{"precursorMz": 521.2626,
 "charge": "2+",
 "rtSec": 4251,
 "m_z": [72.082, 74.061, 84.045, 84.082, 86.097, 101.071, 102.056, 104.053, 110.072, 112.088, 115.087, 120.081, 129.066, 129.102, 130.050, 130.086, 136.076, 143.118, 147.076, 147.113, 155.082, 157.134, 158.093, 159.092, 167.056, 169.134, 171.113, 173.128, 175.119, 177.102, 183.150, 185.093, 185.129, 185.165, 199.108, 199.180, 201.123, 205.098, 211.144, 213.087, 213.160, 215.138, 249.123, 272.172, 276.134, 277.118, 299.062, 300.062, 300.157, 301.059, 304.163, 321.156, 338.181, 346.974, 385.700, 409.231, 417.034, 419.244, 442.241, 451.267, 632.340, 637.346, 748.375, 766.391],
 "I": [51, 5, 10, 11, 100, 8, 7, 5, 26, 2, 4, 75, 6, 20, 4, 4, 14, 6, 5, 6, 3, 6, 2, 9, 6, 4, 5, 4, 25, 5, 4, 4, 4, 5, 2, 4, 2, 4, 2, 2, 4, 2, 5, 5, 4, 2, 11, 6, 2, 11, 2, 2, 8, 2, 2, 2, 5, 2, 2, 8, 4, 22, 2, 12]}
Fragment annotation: 175.119 is y1; 338.181 is y2; 451.267 is y3; 637.346 is y4; 766.391 is y5; 129.066 is b2; 276.134 is b3; 158.093 is y1-NH3; 321.156 is y2-NH3; 748.375 is y5-H2O; 101.071 is a2; 177.102 is int(GF-CO); 205.098 is int(GF); 249.123 is int(FE-CO); 277.118 is int(FE); 84.045 is immonium E-H2O; 86.097 is immonium L/I; 102.056 is immonium E; 112.088 is immonium R-NH3; 120.081 is immonium F; 136.076 is immonium Y; 159.092 is immonium W
Match: AGFEWLYR (0.99)
Formula: C51H68N12O12 | Calculated monoisotopic mass: 1040.5080 Da | Error: +2.6 ppm | Explained intensity: 55% | From protein: Glycosyl transferase, WecB/TagA/CpsF family (MXAN_7451, Q1CVL7) | Protein's organism: Myxococcus xanthus | Measured neutral mass: 1040.511 Da

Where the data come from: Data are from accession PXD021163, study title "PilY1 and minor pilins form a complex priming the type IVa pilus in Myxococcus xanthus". The analysed material came from Myxococcus xanthus DK 1622. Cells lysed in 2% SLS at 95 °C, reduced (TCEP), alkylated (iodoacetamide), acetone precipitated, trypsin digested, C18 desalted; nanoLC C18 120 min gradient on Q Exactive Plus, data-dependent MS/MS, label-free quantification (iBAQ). Cleavage enzyme: trypsin.